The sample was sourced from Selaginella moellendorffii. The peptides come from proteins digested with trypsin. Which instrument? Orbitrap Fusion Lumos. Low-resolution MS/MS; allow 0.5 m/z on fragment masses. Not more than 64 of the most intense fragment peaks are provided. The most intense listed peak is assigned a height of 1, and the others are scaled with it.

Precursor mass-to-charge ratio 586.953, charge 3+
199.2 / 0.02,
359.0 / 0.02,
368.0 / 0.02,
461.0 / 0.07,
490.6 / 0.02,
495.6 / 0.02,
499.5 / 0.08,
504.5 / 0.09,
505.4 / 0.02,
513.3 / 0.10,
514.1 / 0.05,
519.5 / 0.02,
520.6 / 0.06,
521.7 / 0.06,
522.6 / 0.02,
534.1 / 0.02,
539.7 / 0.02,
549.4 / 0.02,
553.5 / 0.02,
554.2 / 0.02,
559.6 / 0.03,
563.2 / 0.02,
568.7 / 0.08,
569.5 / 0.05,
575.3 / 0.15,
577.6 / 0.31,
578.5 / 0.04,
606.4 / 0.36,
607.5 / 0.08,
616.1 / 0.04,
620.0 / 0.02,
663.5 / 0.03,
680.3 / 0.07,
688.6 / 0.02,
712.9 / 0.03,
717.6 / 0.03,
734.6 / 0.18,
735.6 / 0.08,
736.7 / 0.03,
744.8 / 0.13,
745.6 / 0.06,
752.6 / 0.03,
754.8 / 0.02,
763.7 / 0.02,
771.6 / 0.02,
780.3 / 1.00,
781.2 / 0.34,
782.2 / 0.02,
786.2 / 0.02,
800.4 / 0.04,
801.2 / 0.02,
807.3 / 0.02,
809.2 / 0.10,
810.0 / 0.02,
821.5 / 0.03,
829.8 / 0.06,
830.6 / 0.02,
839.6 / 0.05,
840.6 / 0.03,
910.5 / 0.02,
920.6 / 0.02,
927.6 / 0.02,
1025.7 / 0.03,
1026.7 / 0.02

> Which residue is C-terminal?
Lysine (K)

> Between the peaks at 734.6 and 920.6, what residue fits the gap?
The gap is 186.0, which matches tryptophan (W), residue mass 186.1.

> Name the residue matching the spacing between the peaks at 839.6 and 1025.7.
Difference 186.1, in line with tryptophan (W) (residue mass 186.1).

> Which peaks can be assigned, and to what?
606.4 y6, 734.6 y7 +Q, 920.6 y8 +W, 461.0 y8²⁺, 688.6 y13²⁺, 744.8 y14²⁺ +I, 809.2 y15²⁺ +Q, 752.6 b8, 839.6 b9 +S, 1025.7 b10 +W, 513.3 b10²⁺, 577.6 b11²⁺ +Q, 663.5 b13²⁺ +GD, 763.7 b15²⁺ +VT, 717.6 y7-NH3, 821.5 b9-H2O, 568.7 b11-H2O²⁺, 504.5 y9²⁺ or b10-H2O²⁺, 607.5 y6 isotope, 735.6 y7 isotope, 840.6 b9 isotope, 1026.7 b10 isotope

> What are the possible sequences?
AAQIHSGSSWQGDVTSK
Confidence in the match: almost certain
Competing matches: n/a